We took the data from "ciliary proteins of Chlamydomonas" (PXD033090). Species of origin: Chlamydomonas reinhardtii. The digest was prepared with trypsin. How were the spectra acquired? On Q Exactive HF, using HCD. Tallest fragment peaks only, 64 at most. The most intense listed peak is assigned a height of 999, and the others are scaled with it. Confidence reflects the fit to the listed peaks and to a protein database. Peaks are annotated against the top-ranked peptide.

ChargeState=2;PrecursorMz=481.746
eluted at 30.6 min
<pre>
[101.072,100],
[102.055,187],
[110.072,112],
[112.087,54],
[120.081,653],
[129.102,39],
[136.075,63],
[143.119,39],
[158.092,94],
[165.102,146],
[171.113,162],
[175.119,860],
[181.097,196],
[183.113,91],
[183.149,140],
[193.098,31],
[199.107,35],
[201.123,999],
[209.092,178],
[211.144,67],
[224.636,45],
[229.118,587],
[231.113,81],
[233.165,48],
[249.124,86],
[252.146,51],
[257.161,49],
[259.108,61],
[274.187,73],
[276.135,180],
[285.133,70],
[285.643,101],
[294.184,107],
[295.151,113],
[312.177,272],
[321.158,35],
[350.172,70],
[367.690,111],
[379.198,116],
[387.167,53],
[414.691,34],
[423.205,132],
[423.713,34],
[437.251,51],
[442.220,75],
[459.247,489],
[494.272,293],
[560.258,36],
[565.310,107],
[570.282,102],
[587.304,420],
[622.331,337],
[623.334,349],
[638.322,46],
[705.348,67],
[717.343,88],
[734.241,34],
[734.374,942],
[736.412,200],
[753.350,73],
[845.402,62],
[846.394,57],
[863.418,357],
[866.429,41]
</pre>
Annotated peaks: 175.12 y1+ | 312.18 y2+ | 459.25 y3+ | 587.30 y4+ | 734.37 y5+ | 367.69 y5++ | 863.42 y6+ | 229.12 b2+ | 158.09 y1-NH3+ | 295.15 y2-NH3+ | 442.22 y3-NH3+ | 570.28 y4-NH3+ | 285.64 y4-NH3++ | 717.34 y5-NH3+ | 845.40 y6-H2O+ | 846.39 y6-NH3+ | 423.21 y6-H2O++ | 201.12 a2+ | 276.14 internal FQ | 285.13 internal FH | 560.26 internal FQFH | 101.07 imm. Q | 102.06 imm. E | 110.07 imm. H | 112.09 imm. R-NH3 | 120.08 imm. F
Sequences that fit:
* VEFQFHR - 99%
Modifications: none | Share of listed intensity explained: 66% | Bonds covered: 6 of 6 | Residues the ladder does not order: none